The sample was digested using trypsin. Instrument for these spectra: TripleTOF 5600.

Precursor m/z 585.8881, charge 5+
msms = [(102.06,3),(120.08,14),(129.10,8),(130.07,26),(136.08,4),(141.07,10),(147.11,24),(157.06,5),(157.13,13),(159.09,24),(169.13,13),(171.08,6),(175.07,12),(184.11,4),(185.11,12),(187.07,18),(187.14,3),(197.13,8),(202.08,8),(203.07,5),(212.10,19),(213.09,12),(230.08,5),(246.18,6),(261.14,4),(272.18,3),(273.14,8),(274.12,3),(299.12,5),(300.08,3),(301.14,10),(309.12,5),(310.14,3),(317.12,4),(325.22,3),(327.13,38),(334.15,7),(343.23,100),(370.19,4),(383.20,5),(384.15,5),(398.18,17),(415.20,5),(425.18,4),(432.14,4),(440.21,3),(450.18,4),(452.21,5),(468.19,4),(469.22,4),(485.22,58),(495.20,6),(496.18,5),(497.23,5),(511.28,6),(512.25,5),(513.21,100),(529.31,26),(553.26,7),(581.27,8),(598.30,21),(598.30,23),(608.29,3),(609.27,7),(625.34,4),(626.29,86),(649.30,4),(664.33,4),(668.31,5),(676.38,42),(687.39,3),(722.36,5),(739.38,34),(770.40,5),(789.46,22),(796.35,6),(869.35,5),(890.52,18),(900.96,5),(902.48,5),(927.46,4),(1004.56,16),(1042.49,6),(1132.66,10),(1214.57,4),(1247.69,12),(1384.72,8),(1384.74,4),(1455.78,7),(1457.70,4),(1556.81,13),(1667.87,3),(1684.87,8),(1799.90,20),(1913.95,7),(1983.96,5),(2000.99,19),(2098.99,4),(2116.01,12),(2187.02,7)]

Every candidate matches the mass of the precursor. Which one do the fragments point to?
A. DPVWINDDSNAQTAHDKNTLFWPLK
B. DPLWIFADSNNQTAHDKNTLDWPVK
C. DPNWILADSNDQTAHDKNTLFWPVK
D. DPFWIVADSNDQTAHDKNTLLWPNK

Selected: C, DPNWILADSNDQTAHDKNTLFWPVK. Matched fragment ions of the b and y series: 2 for A, 7 for B, 24 for C and 2 for D.

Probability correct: 99%
Annotation: 120.08 = imm. F, 129.10 = y1-H2O, 147.11 = y1, 169.13 = PV-CO internal, 184.11 = PN-CO internal, 187.07 = AD internal, 197.13 = PV internal, 202.08 = SN internal, 212.10 = PN internal, 213.09 = b2, 246.18 = y2, 309.12 = b3-H2O, 325.22 = y3-H2O, 327.13 = b3, 334.15 = FW internal, 343.23 = y3, 398.18 = PNW internal, 425.18 = TAHD internal, 432.14 = DSND internal, 485.22 = a4, 495.20 = b4-H2O, 496.18 = b4-NH3, 513.21 = b4, 529.31 = y4, 598.30 = a5, 608.29 = b5-H2O, 609.27 = b5-NH3, 626.29 = b5, 676.38 = y5, 722.36 = b6-NH3, 739.38 = b6, 770.40 = y13-NH3²⁺, 789.46 = y6, 890.52 = y7, 1004.56 = y8, 1132.66 = y9, 1247.69 = y10, 1384.74 = y11, 1455.78 = y12, 1556.81 = y13, 1667.87 = y14-NH3, 1684.87 = y14, 1799.90 = y15, 1913.95 = y16, 1983.96 = y17-NH3, 2000.99 = y17, 2098.99 = y18-NH3, 2116.01 = y18, 2187.02 = y19